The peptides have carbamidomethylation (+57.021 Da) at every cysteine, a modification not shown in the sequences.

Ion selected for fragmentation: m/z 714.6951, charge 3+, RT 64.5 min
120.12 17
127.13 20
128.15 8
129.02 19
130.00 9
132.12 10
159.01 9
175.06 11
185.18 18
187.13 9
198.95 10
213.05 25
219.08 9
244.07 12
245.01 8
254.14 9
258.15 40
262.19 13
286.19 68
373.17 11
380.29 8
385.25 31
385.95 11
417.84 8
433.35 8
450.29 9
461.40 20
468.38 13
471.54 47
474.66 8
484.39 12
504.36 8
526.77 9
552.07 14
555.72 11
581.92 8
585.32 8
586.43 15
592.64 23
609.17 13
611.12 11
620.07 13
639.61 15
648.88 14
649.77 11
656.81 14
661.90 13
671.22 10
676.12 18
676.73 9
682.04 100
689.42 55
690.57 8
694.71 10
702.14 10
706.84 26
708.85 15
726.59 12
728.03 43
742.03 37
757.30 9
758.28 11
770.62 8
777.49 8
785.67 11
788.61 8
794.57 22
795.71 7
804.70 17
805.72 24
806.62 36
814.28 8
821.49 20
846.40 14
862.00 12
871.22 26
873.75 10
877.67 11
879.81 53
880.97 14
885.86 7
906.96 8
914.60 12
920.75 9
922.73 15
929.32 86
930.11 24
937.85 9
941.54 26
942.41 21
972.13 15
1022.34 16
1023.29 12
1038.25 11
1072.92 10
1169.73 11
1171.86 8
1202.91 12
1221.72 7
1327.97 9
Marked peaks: 262.19 [y2], 461.40 [y4], 689.42 [y6], 941.54 [y8], 471.54 [y8^2+], 648.88 [y11^2+], 742.03 [y13^2+], 879.81 [y15^2+], 929.32 [y16^2+], 1022.34 [y17^2+], 682.04 [y17^3+], 286.19 [b2], 385.25 [b3], 846.40 [b7], 585.32 [b15^3+], 258.15 [a2], 504.36 [a4], 708.85 [p-H2O^3+], 120.12 [imm(F)], 159.01 [imm(W)], 690.57 [y6 isotope]
Possible identities:
#1 VWVFKGEILEHDPMAQDK (near certain, 99%)
Elemental formula: C98H148N24O28S | Precursor mass error: +0.9 ppm | Backbone bonds with an ion: 10 of 17 | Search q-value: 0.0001 | Protein match: Small ribosomal subunit protein uS3 (rpsC, A0A1S1P4Z3) | Position in protein: 200-217 | Species: Methylorubrum extorquens | Precursor neutral mass: 2141.063 Da | Residues the ladder does not order: F4-K5, G6-E7, I8-E10, H11-D12, P13-M14, D17-K18

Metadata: The material is from Methylorubrum extorquens PA1. Sample conditions: strain: PA1; material: bacterial cells. Enzymatic digestion was performed using trypsin. MS2 spectra: HCD, acquired on Orbitrap Fusion. Fragments were measured at unit resolution, so match them within 0.5 m/z.